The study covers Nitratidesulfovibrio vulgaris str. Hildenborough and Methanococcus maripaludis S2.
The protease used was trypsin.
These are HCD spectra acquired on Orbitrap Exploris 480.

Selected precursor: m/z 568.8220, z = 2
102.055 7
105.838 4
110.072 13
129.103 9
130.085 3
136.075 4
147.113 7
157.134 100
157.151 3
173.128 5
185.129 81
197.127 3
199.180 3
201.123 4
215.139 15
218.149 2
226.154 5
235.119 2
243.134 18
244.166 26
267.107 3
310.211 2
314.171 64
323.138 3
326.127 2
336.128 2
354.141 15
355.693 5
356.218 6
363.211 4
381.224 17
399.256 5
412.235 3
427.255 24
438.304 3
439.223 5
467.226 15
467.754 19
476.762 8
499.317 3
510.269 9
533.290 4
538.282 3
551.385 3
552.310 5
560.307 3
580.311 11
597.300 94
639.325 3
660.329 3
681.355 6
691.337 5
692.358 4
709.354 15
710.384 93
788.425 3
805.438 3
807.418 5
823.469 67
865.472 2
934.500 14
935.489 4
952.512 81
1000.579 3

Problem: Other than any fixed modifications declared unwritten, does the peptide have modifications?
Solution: Nope.

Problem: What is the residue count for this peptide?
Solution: A total of 10 residues.

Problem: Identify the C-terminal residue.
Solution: K, lysine.

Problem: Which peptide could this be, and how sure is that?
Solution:
#1 ALELISEHPK (confidence 99%)

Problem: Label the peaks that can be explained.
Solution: 102.06 -> immonium E | 110.07 -> immonium H | 129.10 -> y1-H2O | 130.09 -> y1-NH3 | 147.11 -> y1 | 157.13 -> a2 | 173.13 -> int. IS-CO | 185.13 -> b2 | 201.12 -> int. IS | 215.14 -> int. LE-CO | 226.15 -> y2-H2O | 235.12 -> int. HP | 243.13 -> int. LE | 244.17 -> y2 | 267.11 -> int. EH | 314.17 -> b3 | 336.13 -> int. SEH-H2O | 354.14 -> int. SEH | 355.69 -> y6(2+) | 356.22 -> int. LEL | 363.21 -> y3-H2O | 381.22 -> y3 | 412.24 -> y7(2+) | 427.26 -> b4 | 467.23 -> int. ISEH | 467.75 -> y8-H2O(2+) | 476.76 -> y8(2+) | 510.27 -> y4 | 560.31 -> p-NH3(2+) | 597.30 -> y5 | 710.38 -> y6 | 823.47 -> y7 | 934.50 -> y8-H2O | 935.49 -> y8-NH3 | 952.51 -> y8